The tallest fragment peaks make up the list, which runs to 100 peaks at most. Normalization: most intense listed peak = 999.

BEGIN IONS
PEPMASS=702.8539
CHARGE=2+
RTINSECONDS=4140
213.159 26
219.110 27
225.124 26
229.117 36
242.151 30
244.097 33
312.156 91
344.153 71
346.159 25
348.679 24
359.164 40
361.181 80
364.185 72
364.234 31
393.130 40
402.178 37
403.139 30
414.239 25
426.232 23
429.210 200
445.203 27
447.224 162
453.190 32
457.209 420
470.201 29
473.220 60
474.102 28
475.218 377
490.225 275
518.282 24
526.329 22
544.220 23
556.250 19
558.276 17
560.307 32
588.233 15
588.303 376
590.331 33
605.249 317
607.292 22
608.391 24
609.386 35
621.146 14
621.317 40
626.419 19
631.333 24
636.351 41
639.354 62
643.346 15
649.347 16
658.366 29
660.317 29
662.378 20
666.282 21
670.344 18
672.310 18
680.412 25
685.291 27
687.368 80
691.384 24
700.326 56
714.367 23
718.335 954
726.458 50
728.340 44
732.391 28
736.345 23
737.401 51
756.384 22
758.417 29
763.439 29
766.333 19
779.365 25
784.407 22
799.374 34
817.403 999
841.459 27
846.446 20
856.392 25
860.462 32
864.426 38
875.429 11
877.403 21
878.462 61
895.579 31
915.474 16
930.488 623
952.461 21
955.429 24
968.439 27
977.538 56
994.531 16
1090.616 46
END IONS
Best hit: [Gln->pyro-Glu]-QISYLVLDEADR
Reliability: 99%
Modifications: cyclisation to pyroglutamate on the N-terminus
Monoisotopic mass: 1403.6933 Da
Order not shown by the fragments: Q1-I2, A10-R12
Explained peaks:
y3	361.181
y4	490.225
y5	605.249
y6	718.335
y7	817.403
y8	930.488
b2	225.124
b3	312.156
b4	475.218
b5	588.303
b6	687.368
b8	915.474
y3-NH3	344.153
y6-H2O	700.326
b4-H2O	457.209
b6-NH3	670.344
a4	447.224
a5	560.307
internal-LV	213.159
internal-LD	229.117
internal-ISY	364.185

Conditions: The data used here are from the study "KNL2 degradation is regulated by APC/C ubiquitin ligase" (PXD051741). This one is from Arabidopsis thaliana. enzyme=trypsin. Instrument = maXis.